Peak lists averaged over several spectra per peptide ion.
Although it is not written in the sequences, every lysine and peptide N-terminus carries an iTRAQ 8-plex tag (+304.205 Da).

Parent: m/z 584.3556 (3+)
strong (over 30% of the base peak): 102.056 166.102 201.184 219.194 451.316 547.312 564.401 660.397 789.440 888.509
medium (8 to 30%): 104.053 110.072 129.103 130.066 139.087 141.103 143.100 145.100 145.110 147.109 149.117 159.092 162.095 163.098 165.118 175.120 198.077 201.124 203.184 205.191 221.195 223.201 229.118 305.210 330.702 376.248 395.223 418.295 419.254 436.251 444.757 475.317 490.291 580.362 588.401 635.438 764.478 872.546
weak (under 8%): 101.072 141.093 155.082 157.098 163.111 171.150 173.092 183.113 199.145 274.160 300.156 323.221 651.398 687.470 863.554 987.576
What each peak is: y1 = 451.32; b5 = 789.44; b3 = 547.31; immonium E = 102.06; b6 = 888.51; b4 = 660.40; y2 = 564.40; cleaved tag = 305.21; y3 = 635.44; b1 = 419.25; y4 = 764.48; b2 = 490.29; y5 = 863.55; b7 = 987.58; internal GIE = 300.16
Possible peptides: {"NAGIEVVEALK": "confident"}
Explained intensity: 44%; Source protein: Cardiolipin synthase A (clsA, P0A6H8); Protein positions: 198-208

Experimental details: Sample origin: Escherichia coli. Fragment ions were generated by HCD.